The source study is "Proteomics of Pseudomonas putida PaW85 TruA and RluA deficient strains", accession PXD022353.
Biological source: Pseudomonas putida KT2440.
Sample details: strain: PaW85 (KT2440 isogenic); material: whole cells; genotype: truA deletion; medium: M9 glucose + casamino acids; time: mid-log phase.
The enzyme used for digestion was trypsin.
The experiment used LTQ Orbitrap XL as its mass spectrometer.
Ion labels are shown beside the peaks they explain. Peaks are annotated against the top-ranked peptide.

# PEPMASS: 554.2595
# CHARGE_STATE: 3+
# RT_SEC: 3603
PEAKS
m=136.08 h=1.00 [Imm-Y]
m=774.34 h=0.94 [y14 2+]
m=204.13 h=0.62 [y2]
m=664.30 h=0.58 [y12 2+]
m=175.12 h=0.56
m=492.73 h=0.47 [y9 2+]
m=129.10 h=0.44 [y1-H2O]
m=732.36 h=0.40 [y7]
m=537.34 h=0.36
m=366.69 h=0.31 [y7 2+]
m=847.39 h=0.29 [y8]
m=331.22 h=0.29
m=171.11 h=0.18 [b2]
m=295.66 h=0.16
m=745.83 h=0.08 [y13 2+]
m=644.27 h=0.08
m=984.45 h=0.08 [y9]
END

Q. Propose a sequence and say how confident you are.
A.
1. LGYDEVHN(+0.98)ARGEDGK [99%]

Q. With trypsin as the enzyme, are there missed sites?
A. The enzyme failed to cut after R10, giving a count of 1.

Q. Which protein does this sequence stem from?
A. Outer membrane porin F (oprF, Q88L46), residues 70 to 84.

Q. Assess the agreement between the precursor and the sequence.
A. That is an error of +4.7 ppm, since the calculated m/z is 554.2569.